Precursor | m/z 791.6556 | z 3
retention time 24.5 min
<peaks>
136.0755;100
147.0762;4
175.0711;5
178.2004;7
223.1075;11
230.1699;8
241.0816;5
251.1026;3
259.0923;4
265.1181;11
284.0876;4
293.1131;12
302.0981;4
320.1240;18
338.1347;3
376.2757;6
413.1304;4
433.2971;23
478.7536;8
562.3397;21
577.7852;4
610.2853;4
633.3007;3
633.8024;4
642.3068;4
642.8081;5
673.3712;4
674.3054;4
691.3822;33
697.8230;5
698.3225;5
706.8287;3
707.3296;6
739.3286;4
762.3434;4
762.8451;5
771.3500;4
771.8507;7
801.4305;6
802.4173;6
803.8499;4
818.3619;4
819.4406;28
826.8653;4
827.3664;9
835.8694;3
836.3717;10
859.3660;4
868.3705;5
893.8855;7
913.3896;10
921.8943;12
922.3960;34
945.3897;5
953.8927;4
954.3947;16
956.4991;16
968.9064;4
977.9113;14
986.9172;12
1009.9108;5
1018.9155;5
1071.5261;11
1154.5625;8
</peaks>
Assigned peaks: y1 = 376.2757, y2 = 433.2971, y3 = 562.3397, y4 = 691.3822, y5 = 819.4406, y6 = 956.4991, y6++ = 478.7536, y7 = 1071.5261, y9++ = 674.3054, y14++ = 953.8927, b2 = 175.0711, b3 = 338.1347, y4-H2O = 673.3712, y5-H2O = 801.4305, y5-NH3 = 802.4173, y8-CH4SO = 1154.5625, y9-CH4SO++ = 642.3068, y14-CH4SO++ = 921.8943, y15-NH3++ = 1009.9108, b3-H2O = 320.1240, a2 = 147.0762, SY-CO internal = 223.1075, EE-H2O internal = 241.0816, SY internal = 251.1026, EE internal = 259.0923, YE-CO internal = 265.1181, EGD-H2O internal = 284.0876, YE internal = 293.1131, EGD internal = 302.0981, immonium Y = 136.0755, cleaved tag = 230.1699, y9-CH4SO++ M+1 = 642.8081
Putative peptide: SSYEGDEEEEM[+15.9949]DHQEEGK[+229.1629]
Match probability: 99%
Formula: C92[13C]4H142N23[15N]O44S
Calculated mass: 2371.9437 Da
Source protein: Ubiquitin carboxyl-terminal hydrolase 4 (Usp4, P35123)
Residues the ladder does not order: G5-E9, E10-M11

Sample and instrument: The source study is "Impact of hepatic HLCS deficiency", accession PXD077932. This one is from Mus musculus. Experimental condition: run type: fraction series; material: liver; genotype: Hlcs floxed; time: 24 h fasted; tmt mix: eGFP-injected control and iCre-injected Hlcs liver knockout; fraction: 13. The peptides result from digestion with trypsin. MS2 spectra: HCD, acquired on Orbitrap Fusion Lumos.